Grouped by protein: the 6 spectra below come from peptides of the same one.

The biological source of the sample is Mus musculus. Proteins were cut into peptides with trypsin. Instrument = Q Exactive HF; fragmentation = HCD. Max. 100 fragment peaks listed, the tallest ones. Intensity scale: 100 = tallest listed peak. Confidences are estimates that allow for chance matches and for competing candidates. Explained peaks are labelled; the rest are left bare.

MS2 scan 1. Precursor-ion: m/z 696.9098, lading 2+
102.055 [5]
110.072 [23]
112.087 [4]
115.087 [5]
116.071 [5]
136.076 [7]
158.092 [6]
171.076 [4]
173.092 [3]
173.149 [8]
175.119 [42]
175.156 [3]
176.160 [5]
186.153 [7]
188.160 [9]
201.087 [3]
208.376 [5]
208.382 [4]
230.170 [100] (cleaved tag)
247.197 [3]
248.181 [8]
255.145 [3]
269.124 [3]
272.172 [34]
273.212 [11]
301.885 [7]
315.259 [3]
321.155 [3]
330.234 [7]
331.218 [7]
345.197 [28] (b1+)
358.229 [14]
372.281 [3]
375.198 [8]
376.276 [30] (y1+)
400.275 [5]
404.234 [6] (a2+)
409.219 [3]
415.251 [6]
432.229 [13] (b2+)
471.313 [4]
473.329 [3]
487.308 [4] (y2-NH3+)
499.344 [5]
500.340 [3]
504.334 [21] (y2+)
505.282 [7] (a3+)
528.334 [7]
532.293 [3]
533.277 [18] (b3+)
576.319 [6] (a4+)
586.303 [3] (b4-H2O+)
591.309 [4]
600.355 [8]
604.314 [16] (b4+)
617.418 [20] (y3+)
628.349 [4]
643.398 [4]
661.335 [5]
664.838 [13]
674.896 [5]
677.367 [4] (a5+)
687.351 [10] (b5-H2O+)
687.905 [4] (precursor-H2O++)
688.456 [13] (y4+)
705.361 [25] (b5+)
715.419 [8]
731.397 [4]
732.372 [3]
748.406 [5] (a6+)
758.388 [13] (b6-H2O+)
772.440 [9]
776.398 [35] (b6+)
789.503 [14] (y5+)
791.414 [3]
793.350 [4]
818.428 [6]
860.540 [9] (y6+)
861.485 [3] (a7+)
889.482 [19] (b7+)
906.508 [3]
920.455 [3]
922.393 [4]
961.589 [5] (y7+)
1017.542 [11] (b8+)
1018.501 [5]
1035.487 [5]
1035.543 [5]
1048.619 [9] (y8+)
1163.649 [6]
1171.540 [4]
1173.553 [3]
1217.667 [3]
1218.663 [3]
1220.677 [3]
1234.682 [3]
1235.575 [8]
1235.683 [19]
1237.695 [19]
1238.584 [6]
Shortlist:
1. [TMT6plex]-DSTATALQK[TMT6plex] (99%)

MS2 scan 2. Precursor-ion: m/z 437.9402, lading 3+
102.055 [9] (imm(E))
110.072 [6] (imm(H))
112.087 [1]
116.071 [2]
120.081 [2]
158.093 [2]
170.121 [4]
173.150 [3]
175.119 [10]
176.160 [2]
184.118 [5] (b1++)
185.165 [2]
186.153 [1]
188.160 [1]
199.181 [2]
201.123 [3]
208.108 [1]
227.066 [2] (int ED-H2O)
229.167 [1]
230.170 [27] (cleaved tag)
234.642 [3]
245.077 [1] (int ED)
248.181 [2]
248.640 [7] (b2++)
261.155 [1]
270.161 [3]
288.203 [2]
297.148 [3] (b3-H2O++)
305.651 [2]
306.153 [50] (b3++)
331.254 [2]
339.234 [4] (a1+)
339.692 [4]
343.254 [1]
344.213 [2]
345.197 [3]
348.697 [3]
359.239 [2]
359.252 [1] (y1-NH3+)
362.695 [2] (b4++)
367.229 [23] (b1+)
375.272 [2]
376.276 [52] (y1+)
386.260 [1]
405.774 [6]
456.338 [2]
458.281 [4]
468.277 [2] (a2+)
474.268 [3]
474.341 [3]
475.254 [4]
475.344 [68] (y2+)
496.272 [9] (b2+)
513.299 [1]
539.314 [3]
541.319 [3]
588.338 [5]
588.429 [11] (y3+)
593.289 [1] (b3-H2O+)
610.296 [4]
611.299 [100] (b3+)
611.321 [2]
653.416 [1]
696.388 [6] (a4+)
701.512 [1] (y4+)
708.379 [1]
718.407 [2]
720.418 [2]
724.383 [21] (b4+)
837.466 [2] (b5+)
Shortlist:
1. [TMT6plex]-HEDLIVK[TMT6plex] (99%)

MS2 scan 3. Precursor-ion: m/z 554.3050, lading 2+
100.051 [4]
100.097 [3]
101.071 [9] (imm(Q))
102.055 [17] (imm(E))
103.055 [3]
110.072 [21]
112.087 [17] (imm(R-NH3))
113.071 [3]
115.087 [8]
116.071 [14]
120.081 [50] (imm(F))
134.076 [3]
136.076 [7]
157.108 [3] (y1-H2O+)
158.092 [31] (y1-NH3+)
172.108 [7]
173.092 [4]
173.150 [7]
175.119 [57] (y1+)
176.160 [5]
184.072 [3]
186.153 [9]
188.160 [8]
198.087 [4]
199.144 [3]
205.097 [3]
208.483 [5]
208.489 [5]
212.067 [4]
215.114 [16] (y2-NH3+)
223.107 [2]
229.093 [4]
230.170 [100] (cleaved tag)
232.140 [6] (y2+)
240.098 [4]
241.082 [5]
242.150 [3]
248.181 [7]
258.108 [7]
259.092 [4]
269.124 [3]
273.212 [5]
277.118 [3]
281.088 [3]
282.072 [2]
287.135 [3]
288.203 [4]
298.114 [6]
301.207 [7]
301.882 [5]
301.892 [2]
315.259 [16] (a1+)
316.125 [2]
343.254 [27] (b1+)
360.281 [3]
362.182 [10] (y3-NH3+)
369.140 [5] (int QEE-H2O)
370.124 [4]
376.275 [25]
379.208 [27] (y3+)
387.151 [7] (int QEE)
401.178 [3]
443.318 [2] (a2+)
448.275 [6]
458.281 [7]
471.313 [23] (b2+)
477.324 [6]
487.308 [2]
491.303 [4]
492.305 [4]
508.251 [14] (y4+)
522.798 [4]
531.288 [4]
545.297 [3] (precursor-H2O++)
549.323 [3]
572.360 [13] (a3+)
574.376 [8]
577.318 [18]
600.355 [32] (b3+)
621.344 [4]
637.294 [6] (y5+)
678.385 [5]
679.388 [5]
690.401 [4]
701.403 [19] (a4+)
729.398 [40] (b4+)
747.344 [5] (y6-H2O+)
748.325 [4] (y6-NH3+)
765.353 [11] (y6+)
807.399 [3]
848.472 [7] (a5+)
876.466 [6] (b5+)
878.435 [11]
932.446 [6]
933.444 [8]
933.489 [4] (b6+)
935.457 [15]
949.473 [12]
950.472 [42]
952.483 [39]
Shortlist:
1. [TMT6plex]-LQEEFGR (99%)

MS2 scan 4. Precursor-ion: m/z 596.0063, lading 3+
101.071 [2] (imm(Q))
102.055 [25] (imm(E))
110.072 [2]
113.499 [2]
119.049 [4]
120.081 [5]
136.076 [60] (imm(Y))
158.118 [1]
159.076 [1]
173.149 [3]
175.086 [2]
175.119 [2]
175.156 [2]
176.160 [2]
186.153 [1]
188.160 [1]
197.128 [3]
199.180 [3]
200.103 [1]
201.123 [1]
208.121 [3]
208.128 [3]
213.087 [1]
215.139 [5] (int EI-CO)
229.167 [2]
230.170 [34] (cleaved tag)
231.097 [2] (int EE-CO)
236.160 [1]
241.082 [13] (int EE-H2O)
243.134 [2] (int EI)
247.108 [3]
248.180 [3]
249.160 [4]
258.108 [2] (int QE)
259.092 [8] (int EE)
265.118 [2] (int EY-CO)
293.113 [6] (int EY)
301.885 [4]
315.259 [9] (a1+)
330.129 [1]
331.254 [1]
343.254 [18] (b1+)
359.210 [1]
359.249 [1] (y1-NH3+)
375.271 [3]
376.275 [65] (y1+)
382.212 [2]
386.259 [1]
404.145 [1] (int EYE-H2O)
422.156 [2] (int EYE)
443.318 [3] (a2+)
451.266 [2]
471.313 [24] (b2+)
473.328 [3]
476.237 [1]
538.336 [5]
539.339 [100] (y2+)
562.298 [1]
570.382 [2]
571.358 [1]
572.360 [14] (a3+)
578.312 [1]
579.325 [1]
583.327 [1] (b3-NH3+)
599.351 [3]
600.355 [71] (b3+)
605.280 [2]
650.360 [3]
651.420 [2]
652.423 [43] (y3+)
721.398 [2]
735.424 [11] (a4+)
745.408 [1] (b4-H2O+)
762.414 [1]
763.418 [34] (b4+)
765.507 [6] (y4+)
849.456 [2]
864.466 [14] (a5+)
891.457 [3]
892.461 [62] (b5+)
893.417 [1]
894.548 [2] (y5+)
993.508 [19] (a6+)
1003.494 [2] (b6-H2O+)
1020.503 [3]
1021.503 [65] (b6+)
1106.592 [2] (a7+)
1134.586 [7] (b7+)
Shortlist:
1. [TMT6plex]-IQEYEEILYK[TMT6plex] (99%)

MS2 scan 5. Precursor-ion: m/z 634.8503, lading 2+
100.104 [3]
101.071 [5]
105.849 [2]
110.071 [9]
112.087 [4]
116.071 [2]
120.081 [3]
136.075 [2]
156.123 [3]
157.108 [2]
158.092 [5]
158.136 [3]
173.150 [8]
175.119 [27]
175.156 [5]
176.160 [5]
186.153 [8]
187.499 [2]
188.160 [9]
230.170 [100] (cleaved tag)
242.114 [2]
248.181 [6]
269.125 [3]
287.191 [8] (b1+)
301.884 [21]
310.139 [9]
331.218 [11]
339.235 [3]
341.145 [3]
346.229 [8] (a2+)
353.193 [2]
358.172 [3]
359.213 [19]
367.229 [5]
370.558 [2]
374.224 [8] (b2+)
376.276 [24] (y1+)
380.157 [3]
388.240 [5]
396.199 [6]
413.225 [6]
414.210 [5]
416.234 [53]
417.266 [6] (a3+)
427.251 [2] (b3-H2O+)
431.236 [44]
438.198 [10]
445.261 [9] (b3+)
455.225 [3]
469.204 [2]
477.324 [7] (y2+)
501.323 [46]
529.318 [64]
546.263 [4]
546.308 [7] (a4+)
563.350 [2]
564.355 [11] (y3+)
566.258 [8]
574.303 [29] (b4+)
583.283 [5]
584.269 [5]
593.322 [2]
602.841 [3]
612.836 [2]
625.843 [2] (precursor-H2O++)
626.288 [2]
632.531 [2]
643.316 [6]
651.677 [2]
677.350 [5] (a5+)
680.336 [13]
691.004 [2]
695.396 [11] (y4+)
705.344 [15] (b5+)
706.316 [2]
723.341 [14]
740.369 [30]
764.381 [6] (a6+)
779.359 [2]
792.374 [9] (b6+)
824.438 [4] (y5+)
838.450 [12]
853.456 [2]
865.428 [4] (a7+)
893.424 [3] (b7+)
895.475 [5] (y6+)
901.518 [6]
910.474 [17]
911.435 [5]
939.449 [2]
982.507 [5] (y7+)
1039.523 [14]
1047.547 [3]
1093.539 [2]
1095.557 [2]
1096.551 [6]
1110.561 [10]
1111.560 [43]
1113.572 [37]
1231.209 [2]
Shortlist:
1. [TMT6plex]-GSAEMSTK[TMT6plex] (99%)
Apparently also in the isolation window: [TMT6plex]-EGIPPDQQR, charge 2, m/z 634.84; its peaks: y1+ 175.119, b2+ 416.234, y3+ 431.236, b3+ 529.318, y4+ 546.263, y5+ 643.316, y6+ 740.369, b6+ 838.450, y7+ 853.456, y8+ 910.474

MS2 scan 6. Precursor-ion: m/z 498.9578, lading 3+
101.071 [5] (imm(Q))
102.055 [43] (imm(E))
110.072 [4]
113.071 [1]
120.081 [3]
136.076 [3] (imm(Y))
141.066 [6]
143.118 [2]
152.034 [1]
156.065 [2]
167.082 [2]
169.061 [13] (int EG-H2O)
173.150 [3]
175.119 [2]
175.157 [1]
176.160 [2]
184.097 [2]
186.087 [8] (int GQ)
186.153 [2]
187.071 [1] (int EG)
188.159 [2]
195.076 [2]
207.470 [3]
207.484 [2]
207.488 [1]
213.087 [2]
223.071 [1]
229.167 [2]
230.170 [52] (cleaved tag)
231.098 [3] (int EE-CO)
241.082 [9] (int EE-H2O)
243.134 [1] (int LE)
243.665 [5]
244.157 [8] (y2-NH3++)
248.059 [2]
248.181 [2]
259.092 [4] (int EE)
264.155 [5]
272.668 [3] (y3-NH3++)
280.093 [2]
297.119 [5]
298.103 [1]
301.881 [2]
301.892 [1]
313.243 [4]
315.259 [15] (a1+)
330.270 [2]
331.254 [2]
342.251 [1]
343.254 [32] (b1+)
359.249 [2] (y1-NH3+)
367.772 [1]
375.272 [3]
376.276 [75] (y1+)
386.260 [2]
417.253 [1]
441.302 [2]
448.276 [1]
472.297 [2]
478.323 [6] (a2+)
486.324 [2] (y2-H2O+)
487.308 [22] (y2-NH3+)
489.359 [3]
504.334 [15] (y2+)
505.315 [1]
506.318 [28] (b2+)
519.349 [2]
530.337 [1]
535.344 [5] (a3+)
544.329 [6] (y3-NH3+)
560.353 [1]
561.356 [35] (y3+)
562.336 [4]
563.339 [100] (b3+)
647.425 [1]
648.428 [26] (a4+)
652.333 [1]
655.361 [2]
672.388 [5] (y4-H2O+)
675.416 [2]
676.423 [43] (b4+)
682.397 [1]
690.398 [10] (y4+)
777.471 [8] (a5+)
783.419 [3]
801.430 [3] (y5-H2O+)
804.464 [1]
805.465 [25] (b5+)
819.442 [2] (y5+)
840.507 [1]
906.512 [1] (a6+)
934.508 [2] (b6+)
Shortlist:
1. [TMT6plex]-LYGLEEGQK[TMT6plex] (99%)

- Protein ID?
  Coiled-coil domain-containing protein 141 (Ccdc141, E9Q8Q6).